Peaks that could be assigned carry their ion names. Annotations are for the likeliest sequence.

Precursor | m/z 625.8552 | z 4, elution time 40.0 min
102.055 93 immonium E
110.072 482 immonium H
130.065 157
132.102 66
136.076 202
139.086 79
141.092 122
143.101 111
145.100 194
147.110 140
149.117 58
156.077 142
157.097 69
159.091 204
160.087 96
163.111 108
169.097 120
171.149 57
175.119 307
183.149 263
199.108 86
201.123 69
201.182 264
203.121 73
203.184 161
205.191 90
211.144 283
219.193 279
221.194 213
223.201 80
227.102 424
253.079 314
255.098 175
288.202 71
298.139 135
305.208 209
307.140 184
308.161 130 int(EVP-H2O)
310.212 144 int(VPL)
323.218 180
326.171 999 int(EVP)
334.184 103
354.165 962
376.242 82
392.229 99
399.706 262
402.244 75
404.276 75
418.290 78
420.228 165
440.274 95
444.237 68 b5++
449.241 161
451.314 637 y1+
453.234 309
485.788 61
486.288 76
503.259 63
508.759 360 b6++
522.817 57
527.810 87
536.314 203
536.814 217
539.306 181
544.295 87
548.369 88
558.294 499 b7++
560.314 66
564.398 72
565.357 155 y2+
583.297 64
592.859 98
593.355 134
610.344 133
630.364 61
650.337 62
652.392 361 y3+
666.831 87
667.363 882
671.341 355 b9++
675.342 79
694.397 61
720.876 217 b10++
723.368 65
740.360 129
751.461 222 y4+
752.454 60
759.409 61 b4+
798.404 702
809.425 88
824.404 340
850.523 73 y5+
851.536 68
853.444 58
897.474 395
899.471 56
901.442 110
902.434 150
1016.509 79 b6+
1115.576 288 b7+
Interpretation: (itraq8)-GHM(ox)IQEVPEVPLVVSNK(itraq8) (confidence 99%)
Modifications: an iTRAQ 8-plex tag on the N-terminus, oxidation on M3 and an iTRAQ 8-plex tag on K17
Calculated monoisotopic mass: 2499.3981 Da
Backbone bonds with an ion: 11 of 16
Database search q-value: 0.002
Protein: Large ribosomal subunit protein uL4 C-terminal domain-containing protein (C7M84_023806, A0A3R7SZH4)
Protein positions: 145-161
Organism: Penaeus vannamei

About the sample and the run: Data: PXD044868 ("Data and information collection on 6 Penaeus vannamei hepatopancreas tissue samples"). Origin (species): Penaeus vannamei. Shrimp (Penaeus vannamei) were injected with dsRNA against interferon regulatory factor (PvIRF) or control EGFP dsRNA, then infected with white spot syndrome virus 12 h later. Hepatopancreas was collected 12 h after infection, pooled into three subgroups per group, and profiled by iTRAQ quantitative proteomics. Recorded for this sample: material: hepatopancreas; treatment: white spot syndrome virus infection; time: 12 h post infection. Enzyme: trypsin. Measured on Q Exactive HF.